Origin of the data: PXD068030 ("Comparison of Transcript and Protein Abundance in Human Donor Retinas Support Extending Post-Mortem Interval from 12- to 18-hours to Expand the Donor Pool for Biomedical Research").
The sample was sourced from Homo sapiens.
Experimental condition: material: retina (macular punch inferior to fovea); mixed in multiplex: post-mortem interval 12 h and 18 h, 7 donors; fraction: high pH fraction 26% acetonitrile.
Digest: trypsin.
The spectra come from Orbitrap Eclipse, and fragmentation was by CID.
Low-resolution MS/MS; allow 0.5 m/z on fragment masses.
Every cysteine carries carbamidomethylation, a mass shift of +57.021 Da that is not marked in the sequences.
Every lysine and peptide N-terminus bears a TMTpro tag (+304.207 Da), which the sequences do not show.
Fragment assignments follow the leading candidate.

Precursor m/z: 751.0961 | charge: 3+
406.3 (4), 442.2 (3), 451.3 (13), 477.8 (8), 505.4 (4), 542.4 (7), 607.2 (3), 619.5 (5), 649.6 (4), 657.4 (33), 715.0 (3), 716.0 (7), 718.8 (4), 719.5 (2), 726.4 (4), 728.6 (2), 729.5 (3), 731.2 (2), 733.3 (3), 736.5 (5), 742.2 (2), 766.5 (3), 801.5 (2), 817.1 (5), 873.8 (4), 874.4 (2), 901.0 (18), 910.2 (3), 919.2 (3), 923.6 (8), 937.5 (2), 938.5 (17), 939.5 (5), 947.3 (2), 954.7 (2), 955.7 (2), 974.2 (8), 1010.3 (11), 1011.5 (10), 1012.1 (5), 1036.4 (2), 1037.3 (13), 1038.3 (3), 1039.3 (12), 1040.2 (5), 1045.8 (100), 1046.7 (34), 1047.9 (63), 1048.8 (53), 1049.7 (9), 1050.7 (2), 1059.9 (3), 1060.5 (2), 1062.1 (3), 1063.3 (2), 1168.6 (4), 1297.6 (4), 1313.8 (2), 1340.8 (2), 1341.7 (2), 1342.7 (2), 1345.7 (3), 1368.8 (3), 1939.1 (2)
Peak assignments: 451.3 [y1+ +K], 954.7 [y3+ +AK], 477.8 [y3++], 542.4 [y4++ +E], 1313.8 [y6+ +TE], 657.4 [y6++], 715.0 [y7++ +D], 817.1 [y9++ +FG], 923.6 [y11++ +VN], 406.3 [b1+ +T], 505.4 [b2+ +V], 619.5 [b3+ +N], 766.5 [b4+ +F], 938.5 [b6+ +GD], 1039.3 [b7+ +T], 1168.6 [b8+ +E], 1297.6 [b9+ +E], 1368.8 [b10+ +A], 901.0 [b11++ +K], 939.5 [b6+ M+1], 1040.2 [b7+ M+1]
Matches: {"TVNFGDTEEAKK": 0.99}
Modified residues: only the fixed ones | Molecular formula: C81[13C]21H166N18[15N]6O31 | Monoisotopic mass: 2250.2677 Da | Share of listed intensity explained: 29% | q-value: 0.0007 | Protein: Alpha-1-antitrypsin (SERPINA1, P01009) | Position in protein: 168-179 | Protein's organism: Homo sapiens | Neutral mass: 2250.266 Da | Cleavage: one end was not made by the enzyme